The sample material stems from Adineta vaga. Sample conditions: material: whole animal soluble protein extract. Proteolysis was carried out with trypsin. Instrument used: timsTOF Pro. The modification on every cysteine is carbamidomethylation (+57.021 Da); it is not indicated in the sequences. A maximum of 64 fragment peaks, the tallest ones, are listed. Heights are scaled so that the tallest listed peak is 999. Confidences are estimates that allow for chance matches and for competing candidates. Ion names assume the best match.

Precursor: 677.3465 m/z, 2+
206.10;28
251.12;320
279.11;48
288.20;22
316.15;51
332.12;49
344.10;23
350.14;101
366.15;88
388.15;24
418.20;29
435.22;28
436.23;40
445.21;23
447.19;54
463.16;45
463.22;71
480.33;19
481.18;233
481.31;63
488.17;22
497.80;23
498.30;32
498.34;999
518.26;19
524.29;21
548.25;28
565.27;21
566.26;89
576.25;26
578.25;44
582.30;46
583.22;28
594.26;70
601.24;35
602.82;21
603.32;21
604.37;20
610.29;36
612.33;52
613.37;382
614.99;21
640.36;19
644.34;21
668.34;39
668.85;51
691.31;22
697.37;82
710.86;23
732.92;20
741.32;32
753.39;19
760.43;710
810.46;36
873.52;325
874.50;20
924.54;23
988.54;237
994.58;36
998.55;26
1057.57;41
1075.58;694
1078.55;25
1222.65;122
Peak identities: 288.20 is y2 | 498.34 is y4 | 613.37 is y5 | 760.43 is y6 | 873.52 is y7 | 988.54 is y8 | 1075.58 is y9 | 1222.65 is y10 | 279.11 is b2 | 366.15 is b3 | 481.18 is b4 | 594.26 is b5 | 741.32 is b6 | 480.33 is y4-H2O | 481.31 is y4-NH3 | 1057.57 is y9-H2O | 602.82 is y10-H2O++ | 603.32 is y10-NH3++ | 463.16 is b4-H2O | 576.25 is b5-H2O | 251.12 is a2 | 566.26 is a5 | 668.34 is precursor-H2O++ | 668.85 is precursor-NH3++ | 316.15 is int(SDL) | 332.12 is int(FSD-H2O) | 350.14 is int(FSD) | 463.22 is int(FSDL)
Peptide: MFSDLFN(deam)PLIR
Estimated confidence: 99%
Mods: deamidation on N7
Precursor error: -1.0 ppm
Intensity explained: 82%
Backbone bonds with an ion: 8 of 10